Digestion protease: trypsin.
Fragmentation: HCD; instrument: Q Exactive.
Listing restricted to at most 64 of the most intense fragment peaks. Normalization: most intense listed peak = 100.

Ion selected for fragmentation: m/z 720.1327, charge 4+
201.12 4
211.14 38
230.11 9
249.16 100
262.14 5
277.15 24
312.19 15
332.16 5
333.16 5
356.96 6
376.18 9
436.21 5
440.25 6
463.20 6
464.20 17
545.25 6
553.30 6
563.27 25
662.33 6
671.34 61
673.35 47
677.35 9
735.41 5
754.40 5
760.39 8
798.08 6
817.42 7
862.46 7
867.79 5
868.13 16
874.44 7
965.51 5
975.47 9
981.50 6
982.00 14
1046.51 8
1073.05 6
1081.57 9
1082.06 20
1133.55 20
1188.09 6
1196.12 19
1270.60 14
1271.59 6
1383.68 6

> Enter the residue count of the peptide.
The peptide is 26 residues long.

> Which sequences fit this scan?
1) YLPITQSLNITHLIHSATNSPSINDK	near certain, 99%

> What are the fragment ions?
201.12 int. SL, 211.14 int. LP, 230.11 int. TQ, 249.16 a2, 262.14 y2, 277.15 b2, 312.19 int. PIT, 376.18 y3, 440.25 int. PITQ, 673.35 y6, 760.39 y7, 817.42 y15²⁺, 867.79 y24³⁺, 868.13 y24³⁺ iso1, 874.44 y8, 975.47 y9, 981.50 y18²⁺, 1046.51 y10, 1073.05 y20-NH3²⁺, 1081.57 y20²⁺, 1082.06 y20²⁺ iso1, 1133.55 y11, 1196.12 y22²⁺, 1270.60 y12, 1383.68 y13